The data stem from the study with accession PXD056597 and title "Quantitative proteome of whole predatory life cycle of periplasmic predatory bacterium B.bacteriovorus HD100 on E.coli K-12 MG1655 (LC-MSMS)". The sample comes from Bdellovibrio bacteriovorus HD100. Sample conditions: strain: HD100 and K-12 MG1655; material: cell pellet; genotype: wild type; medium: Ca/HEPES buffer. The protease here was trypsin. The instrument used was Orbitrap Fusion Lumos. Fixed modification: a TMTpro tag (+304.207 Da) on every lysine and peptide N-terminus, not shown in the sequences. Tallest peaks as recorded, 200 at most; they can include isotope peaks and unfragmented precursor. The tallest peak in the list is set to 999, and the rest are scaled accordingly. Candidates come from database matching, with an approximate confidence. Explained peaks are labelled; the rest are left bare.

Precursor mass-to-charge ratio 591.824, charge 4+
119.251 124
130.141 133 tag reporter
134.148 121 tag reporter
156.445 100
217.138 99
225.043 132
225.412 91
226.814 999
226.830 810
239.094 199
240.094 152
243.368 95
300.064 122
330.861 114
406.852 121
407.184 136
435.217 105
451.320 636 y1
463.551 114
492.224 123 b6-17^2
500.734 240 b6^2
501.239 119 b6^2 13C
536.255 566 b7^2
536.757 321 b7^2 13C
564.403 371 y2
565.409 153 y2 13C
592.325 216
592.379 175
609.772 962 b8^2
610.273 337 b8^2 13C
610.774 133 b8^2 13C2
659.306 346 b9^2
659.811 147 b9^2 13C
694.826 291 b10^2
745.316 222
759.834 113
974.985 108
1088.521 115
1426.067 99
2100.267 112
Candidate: DHENEAAM(ox)VALAEVLK (highly likely)
Mods: oxidation on M8; Backbone bonds with an ion: 7 of 15; Residues the ladder does not order: D1-A6, L11-V14